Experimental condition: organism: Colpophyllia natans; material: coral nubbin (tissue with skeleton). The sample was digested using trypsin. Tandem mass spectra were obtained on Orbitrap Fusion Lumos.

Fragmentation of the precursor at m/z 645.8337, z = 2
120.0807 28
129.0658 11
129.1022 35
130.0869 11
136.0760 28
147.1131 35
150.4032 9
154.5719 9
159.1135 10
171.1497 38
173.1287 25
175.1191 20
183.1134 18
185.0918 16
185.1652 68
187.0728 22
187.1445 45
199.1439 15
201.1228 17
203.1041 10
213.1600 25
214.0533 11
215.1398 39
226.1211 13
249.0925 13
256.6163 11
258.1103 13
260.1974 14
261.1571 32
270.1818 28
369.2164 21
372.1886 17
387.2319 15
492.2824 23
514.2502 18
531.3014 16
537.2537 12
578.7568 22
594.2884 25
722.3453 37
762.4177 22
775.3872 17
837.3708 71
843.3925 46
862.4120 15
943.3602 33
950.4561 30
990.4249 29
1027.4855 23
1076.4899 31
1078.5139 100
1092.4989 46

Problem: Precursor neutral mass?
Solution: Computed: 1289.653 Da. Method: (m/z − 1.00728) × 2.

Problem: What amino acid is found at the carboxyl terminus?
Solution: Arginine, written R.

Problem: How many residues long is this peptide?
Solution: Peptide length = 13 residues.

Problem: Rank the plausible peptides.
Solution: LVGAIDQGTSSSR
How sure: firm

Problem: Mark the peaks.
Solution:
y1 175.1191
a2 185.1652
b2 213.1600
b3 270.1818
y6 594.2884
y7 722.3453
y8 837.3708
y9 950.4561
y11 1078.5139

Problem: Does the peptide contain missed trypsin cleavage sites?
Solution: None.